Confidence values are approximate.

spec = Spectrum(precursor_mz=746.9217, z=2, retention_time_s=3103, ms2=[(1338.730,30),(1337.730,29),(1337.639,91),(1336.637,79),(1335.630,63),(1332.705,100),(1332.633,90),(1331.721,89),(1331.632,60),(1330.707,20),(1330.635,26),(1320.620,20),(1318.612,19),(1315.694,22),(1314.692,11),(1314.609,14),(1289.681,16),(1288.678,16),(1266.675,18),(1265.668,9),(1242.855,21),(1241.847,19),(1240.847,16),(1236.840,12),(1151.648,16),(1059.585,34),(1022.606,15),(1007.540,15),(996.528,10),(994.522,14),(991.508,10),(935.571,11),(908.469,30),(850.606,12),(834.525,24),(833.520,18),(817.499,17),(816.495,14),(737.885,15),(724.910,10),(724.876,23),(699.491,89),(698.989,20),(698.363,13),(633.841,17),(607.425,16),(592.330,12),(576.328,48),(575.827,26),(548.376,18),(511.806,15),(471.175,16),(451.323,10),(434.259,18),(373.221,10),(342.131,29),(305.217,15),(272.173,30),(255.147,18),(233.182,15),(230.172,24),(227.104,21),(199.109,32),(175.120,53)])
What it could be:
1. (+304.21)-ESASTQVITPR (0.90)
PTMs: a TMTpro tag on the N-terminus
Molecular formula: C57[13C]7H110N16[15N]2O22
Calculated mass: 1491.8218 Da
Error: +4.7 ppm
Matched intensity: 14%
Backbone bonds with an ion: 7 of 10
Measured neutral mass: 1491.829 Da
Order not fixed by the main ion series: S2-A3, S4-Q6
Fragment ions:
| m/z | ion |
|---|---|
| 175.120 | y1 |
| 1059.585 | y10 |
| 908.469 | b6 |
| 272.173 | y2 |
| 434.259 | b1 |
| 255.147 | y2-NH3 |
| 1007.540 | b7 |
| 305.217 | tag ion |
| 592.330 | b3 |
| 373.221 | y3 |

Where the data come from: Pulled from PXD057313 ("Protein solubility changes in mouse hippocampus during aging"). Sample organism: Mus musculus. Sample details: run type: fraction series; material: hippocampus; fraction: 27. Enzyme: trypsin. Fragmentation was carried out by HCD, with Orbitrap Exploris 480 as the instrument.